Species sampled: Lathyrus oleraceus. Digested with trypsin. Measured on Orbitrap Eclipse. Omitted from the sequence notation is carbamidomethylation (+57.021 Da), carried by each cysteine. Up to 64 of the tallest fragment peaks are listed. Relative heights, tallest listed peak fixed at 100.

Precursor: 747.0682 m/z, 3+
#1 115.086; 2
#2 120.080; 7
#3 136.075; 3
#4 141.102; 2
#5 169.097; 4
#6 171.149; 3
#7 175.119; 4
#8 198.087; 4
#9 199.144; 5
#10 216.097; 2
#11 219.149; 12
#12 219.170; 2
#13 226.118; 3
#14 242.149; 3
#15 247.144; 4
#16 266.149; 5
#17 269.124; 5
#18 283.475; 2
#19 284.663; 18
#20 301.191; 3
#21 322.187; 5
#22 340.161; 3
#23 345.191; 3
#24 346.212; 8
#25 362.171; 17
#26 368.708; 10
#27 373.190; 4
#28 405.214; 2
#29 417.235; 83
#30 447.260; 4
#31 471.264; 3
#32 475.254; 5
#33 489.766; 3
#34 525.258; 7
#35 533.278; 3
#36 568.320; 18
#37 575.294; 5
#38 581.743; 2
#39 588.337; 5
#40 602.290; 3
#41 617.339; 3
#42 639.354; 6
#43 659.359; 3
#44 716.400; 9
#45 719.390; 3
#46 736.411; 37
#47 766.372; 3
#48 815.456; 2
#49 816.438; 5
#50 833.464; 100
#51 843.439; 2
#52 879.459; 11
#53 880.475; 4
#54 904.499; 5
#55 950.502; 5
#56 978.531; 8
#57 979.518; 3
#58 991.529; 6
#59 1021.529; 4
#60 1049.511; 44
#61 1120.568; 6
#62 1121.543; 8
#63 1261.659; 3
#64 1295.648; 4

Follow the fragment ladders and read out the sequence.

The precursor's neutral mass is 2238.183 Da, given m/z 747.0682 and charge 3+.

y series, read from the C-terminus, beginning at water plus a proton (19.018):
y1 175.119: +156.101 = R
y? 471.264: +296.145 = a stretch of undetermined residues
y? 568.320: +97.056 = P
y? 639.354: +71.034 = A
y? 736.411: +97.057 = P
y? 833.464: +97.053 = P
y? 904.499: +71.035 = A
y? 991.529: +87.030 = S
y? 1261.659: +270.130 = a gap that fits N + R (order open)
Difference between MH+ and the last y ion: 977.53 = a stretch of undetermined residues

b series, read from the N-terminus, starting from a proton (1.007):
b2 247.144: +246.137 = a gap that fits F + V (order open)
b3 362.171: +115.027 = D
b4 475.254: +113.083 = L/I
b5 588.337: +113.083 = L/I
b6 716.400: +128.063 = Q
b7 879.459: +163.059 = Y
b8 978.531: +99.072 = V

From these steps alone: [246.137]DLLQYV[270.130]SAPPAP[296.145]R. Any L could be I.

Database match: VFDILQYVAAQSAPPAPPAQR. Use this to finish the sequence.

The gap of 246.137 is VF, calculated 246.137.
The gap of 270.130 is AAQ, calculated 270.133.
The gap of 296.145 is PAQ, calculated 296.148.
Total: 2238.180 Da calculated, 2238.183 Da from the precursor.

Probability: 0.99
Peak assignments: {"833.464": "y8", "417.235": "y8^2", "736.411": "y7", "284.663": "y5^2", "568.320": "y5", "362.171": "b3", "219.149": "a2", "879.459": "b7", "368.708": "y7^2", "716.400": "b6", "978.531": "b8", "120.080": "Imm-F", "991.529": "y10", "639.354": "y6", "816.438": "y8-17", "475.254": "b4", "266.149": "internal-APP", "904.499": "y9", "588.337": "b5", "447.260": "a4", "247.144": "b2", "169.097": "internal-AP", "198.087": "internal-QS-18", "175.119": "y1", "136.075": "Imm-Y", "242.149": "internal-LQ", "471.264": "y4", "719.390": "y7-17", "1261.659": "y13", "141.102": "internal-AP-28", "405.214": "internal-LQY", "216.097": "internal-QS"}